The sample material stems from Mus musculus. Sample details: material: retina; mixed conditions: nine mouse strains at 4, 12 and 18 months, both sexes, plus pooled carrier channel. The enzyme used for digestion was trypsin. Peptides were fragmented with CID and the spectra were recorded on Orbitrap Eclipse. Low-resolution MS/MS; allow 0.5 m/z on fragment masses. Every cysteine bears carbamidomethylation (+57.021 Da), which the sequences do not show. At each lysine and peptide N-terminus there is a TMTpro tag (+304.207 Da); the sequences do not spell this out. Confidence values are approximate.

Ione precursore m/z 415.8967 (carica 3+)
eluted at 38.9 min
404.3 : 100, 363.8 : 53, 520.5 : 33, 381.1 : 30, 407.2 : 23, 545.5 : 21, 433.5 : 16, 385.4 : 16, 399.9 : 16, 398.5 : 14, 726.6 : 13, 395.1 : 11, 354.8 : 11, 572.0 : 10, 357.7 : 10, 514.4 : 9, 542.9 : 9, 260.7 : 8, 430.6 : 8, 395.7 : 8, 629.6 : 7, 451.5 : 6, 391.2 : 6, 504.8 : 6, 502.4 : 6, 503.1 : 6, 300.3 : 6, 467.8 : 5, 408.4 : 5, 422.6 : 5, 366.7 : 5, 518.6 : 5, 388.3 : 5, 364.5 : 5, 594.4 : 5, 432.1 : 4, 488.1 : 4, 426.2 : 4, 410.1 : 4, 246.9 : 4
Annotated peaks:
mz,ion
354.8,y6-H2O++
363.8,y6++
385.4,y3+
398.5,y7-H2O++
407.2,y7++
433.5,b1+
502.4,b2-H2O+
514.4,y4+
520.5,b2+
629.6,y5+
726.6,y6+
Best candidate: QSPDEPLR (99%)
PTMs: only the fixed ones
Molecular formula: C47[13C]7H89N13[15N]2O18
Theoretical neutral mass: 1244.6686 Da
Explained intensity: 38%
Cleavages seen: 5 of 7
Source protein: TAR DNA-binding protein 43 (Tardbp, Q921F2)
Location: 182-189
Taxon: Mus musculus